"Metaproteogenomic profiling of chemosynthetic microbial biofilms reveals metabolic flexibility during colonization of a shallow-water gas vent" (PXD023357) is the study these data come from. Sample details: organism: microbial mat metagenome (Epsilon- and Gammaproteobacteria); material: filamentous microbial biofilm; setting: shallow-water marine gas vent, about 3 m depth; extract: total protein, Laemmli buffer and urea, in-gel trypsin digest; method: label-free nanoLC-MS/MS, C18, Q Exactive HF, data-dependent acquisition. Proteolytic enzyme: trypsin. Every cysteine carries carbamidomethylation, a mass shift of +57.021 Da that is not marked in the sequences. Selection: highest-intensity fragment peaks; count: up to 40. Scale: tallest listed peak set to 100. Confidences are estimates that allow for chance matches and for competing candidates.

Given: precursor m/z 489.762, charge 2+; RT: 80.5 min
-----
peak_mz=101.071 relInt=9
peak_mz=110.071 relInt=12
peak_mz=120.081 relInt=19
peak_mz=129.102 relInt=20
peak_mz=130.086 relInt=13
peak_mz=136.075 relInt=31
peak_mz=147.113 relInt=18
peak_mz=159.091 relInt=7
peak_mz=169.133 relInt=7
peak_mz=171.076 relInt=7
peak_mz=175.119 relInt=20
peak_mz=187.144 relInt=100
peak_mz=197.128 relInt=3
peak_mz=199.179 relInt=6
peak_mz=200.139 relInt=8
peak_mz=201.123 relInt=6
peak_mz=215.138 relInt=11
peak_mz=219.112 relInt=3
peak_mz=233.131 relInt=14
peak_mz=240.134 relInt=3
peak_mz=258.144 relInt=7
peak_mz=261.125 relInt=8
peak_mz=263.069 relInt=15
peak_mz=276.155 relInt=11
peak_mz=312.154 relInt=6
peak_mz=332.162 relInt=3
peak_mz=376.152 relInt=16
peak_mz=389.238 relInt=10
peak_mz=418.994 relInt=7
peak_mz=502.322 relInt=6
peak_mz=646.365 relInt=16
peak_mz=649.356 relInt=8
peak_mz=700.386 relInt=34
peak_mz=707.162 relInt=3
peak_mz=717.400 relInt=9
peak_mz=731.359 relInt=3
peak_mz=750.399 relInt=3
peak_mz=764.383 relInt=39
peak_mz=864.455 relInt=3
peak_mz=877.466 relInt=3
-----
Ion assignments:
147.11 → y1 +K
276.16 → y2 +E
389.24 → y3 +L
502.32 → y4 +I
649.36 → y5 +M[+15.9949]
764.38 → y6 +D
877.47 → y7 +L
215.14 → b2 +TL
129.10 → y1-H2O
130.09 → y1-NH3
258.14 → y2-H2O
700.39 → y6-CH4SO
197.13 → b2-H2O
312.15 → b3-H2O
187.14 → a2
233.13 → internal-M[+15.9949]I-CO
261.13 → internal-M[+15.9949]I
263.07 → internal-DM[+15.9949]
376.15 → internal-LDM[+15.9949]
Possible identities: {"TLDM[+15.9949]ILEK": 0.99}
Molecular formula: C42H75N9O15S; Calculated mass: 977.5103 Da; Matched intensity: 65%; Cleavages seen: 7 of 7; Observed mass: 977.509 Da; Residues whose order the peaks leave open: none